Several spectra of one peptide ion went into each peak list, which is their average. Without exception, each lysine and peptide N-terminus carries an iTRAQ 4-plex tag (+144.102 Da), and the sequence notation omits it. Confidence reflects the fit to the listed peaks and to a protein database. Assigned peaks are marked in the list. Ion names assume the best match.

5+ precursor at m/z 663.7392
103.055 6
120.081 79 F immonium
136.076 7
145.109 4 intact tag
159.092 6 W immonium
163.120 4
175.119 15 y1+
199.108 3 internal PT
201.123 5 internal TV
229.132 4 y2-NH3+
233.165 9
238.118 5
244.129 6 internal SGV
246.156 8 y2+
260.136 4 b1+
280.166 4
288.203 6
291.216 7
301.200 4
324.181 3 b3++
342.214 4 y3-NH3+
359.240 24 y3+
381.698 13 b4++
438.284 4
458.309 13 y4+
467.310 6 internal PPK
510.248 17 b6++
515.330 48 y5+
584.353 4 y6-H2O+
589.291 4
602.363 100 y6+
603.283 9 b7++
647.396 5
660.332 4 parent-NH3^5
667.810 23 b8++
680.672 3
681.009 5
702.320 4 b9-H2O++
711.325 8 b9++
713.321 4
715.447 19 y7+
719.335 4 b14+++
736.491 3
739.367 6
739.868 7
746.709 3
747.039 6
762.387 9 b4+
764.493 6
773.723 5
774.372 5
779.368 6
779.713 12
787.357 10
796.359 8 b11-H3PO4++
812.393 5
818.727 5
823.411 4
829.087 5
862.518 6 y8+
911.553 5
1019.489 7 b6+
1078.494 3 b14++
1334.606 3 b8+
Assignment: DKDDQEWESTS(ph)PPKPTVFISGVIAR (confidence 70%); alternatively DKDDQEWES(ph)TSPPKPTVFISGVIAR (confidence 15%); alternatively DKDDQEWEST(ph)SPPKPTVFISGVIAR (confidence 10%)
Taxon: Mus musculus

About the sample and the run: Taxon: Mus musculus. For these spectra the fragmentation method was HCD.